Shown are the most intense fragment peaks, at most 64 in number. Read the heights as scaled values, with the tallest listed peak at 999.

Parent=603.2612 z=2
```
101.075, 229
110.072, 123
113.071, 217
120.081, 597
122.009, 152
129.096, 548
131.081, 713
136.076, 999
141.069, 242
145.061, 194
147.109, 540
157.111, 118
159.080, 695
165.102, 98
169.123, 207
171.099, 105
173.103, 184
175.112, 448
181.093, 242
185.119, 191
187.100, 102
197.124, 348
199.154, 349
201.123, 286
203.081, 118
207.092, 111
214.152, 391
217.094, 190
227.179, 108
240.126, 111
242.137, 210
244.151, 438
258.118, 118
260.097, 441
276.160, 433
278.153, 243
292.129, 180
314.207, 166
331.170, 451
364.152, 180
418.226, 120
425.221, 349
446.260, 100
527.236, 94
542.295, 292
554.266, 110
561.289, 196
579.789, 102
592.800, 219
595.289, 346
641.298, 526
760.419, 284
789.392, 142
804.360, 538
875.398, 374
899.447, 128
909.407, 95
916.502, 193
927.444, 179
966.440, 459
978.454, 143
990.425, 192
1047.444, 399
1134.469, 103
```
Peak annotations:
* 120.081 = imm F
* 131.081 = a2
* 136.076 = imm Y
* 278.153 = y2
* 364.152 = SEF internal
* 425.221 = y3
* 554.266 = y4
* 641.298 = y5
* 804.360 = y6
* 875.398 = y7
* 990.425 = y8
* 1047.444 = y9
* 1134.469 = y10
Peptide: ASGDAYSEFMK, probability 99%
Modifications: none
Precursor mass error: +0.7 ppm
Bond coverage: 9 of 10
Taxon: Gallus gallus
Precursor neutral mass: 1204.508 Da

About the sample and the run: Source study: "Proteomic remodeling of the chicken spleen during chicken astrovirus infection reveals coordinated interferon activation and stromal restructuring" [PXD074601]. The origin of the sample is Gallus gallus. Experimental condition: strain: specific-pathogen-free White Leghorn; material: spleen; time: 4 days post-infection. Digestion protease: trypsin. Instrument for these spectra: Q Exactive.